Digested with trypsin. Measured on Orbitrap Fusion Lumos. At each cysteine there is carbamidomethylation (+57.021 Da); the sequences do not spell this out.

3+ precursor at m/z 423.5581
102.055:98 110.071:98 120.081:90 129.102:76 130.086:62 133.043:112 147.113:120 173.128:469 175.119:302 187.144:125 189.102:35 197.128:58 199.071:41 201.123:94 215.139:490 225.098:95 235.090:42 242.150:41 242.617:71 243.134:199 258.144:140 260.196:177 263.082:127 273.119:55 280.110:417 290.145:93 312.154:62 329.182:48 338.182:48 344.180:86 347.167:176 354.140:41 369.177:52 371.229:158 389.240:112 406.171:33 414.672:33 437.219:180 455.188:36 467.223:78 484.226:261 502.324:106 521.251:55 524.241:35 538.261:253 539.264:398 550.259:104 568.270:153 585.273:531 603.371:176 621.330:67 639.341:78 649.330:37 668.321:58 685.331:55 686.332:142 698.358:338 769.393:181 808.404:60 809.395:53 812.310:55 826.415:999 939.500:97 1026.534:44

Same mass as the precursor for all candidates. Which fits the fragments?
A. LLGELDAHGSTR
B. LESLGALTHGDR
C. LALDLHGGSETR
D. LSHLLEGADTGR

Answer B: LESLGALTHGDR.

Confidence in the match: confident
Explained peaks: 102.055 -> immonium E, 110.071 -> immonium H, 173.128 -> internal-SL-CO, 175.119 -> y1, 201.123 -> internal-SL, 215.139 -> a2, 242.150 -> internal-LGA, 242.617 -> y4++, 243.134 -> b2, 258.144 -> internal-SLG, 273.119 -> y2-NH3, 290.145 -> y2, 312.154 -> b3-H2O, 329.182 -> internal-SLGA, 347.167 -> y3, 484.226 -> y4, 585.273 -> y5, 698.358 -> y6, 769.393 -> y7, 808.404 -> y8-H2O, 809.395 -> y8-NH3, 826.415 -> y8, 939.500 -> y9, 1026.534 -> y10